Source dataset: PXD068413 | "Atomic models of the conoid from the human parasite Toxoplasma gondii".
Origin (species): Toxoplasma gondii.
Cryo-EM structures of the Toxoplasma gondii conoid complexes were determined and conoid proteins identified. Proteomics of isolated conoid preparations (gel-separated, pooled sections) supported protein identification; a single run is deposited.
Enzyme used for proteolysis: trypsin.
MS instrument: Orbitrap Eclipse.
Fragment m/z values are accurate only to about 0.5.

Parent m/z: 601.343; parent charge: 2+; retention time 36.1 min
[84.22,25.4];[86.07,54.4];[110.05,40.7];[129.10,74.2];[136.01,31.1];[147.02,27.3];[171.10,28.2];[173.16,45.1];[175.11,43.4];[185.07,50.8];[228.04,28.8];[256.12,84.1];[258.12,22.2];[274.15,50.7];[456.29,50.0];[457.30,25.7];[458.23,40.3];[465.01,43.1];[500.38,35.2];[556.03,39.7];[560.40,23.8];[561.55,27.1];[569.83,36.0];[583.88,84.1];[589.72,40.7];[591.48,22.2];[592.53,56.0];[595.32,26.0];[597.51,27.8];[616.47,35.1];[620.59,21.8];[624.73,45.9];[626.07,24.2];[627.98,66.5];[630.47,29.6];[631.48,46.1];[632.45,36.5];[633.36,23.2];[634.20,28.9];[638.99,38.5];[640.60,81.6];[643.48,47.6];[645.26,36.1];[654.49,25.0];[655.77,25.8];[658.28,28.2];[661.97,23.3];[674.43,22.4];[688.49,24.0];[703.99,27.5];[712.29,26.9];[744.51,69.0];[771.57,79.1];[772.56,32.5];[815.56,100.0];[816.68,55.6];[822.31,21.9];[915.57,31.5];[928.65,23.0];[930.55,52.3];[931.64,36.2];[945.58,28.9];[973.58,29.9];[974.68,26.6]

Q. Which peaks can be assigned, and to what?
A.
* 815.56 = y8
* 256.12 = b3-H2O
* 771.57 = b8
* 129.10 = y1-H2O
* 744.51 = y7
* 592.53 = precursor-H2O^2
* 816.68 = y8+i
* 86.07 = immonium L/I
* 185.07 = b2-H2O
* 274.15 = b3
* 631.48 = y6
* 175.11 = a2
* 465.01 = y9^2
* 458.23 = b5
* 500.38 = y10^2
* 772.56 = b8+i
* 147.02 = y1
* 560.40 = y5
* 928.65 = y9

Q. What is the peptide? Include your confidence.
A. DSALALAEGVKK - 0.99